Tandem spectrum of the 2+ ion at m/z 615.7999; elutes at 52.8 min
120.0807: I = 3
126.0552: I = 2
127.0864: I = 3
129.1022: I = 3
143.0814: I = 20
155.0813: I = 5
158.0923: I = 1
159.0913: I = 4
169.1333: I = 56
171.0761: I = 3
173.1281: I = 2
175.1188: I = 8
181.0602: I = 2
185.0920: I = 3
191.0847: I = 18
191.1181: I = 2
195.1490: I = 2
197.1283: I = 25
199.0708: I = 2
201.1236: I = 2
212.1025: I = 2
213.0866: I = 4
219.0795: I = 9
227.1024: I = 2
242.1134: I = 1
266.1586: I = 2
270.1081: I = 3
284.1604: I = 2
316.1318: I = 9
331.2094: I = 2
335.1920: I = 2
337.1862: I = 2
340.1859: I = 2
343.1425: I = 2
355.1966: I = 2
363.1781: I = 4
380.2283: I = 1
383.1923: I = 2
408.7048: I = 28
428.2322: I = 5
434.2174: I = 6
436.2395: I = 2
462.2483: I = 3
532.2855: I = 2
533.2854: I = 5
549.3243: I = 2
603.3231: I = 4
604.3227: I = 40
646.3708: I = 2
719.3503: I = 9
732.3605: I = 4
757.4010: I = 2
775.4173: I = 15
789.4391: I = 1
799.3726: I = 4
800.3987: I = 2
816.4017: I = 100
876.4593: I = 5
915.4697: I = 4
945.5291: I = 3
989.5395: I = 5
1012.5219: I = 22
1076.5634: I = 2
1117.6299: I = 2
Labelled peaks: 816.4017 = y8, 169.1333 = internal-PV-CO, 604.3227 = y6, 408.7048 = y8 2+, 197.1283 = internal-PV, 1012.5219 = y10, 191.0847 = a2, 316.1318 = b3, 219.0795 = b2, 719.3503 = y7, 175.1188 = y1, 434.2174 = y4, 915.4697 = y9, 213.0866 = internal-PD, 363.1781 = y3, 799.3726 = y8-NH3, 270.1081 = internal-PDG, 185.0920 = internal-PD-CO, 383.1923 = internal-PDGL, 158.0923 = y1-NH3
Sequence: SMPVPDGLAGMR, probability 0.99
Chemical formula: C51H87N15O16S2
Precursor error: -3.6 ppm
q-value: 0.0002
From protein: Uncharacterized RNA pseudouridine synthase Rv1540 (Rv1540, P9WHQ3)
Location: 5-16
Protein's organism: Mycobacterium tuberculosis
Measured neutral mass: 1229.585 Da

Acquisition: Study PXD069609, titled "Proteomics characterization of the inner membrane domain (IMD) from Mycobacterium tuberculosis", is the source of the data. The sample was sourced from Mycobacterium tuberculosis TBR27. Digestion protease: trypsin. Instrument for these spectra: Q Exactive.